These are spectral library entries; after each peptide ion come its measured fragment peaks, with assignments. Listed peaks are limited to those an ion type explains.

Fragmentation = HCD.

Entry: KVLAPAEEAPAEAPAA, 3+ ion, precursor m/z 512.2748
141.102	39	int AP-CO
161.092	11	y2
169.097	72	int AP
201.086	11	int AE
213.160	3	int VL
240.133	8	y3-H2O
241.081	4	int EE-H2O
255.175	11	b5 2+
258.144	93	y3
259.092	8	int EE
272.123	3	int AEA
280.128	3	int PAE-H2O
298.139	74	int PAE
323.242	2	b3-H2O
329.181	12	y4
330.129	2	int AEE
341.254	5	b3
353.215	2	int LAPA
355.216	5	b7 2+
369.176	100	int APAE
384.296	2	a4
412.290	47	b4
419.735	5	b8 2+
427.181	23	int PAEE
440.212	18	y5-H2O
455.256	10	b9 2+
466.230	5	int PAEAP
498.218	31	int PAEEA
503.783	10	b10 2+
509.341	2	b5
537.265	27	int PAEAPA
539.297	8	b11 2+
552.385	3	a6
580.380	42	b6
603.821	15	b12 2+
608.304	10	y7-H2O
626.314	34	y7
639.345	3	b13 2+
681.432	3	a7
697.352	9	y8
709.422	53	b7
838.464	58	b8
881.501	3	a9
891.488	5	b9-H2O
909.500	60	b9
1077.593	10	b11
1277.668	9	b13
Estimated confidence: 99%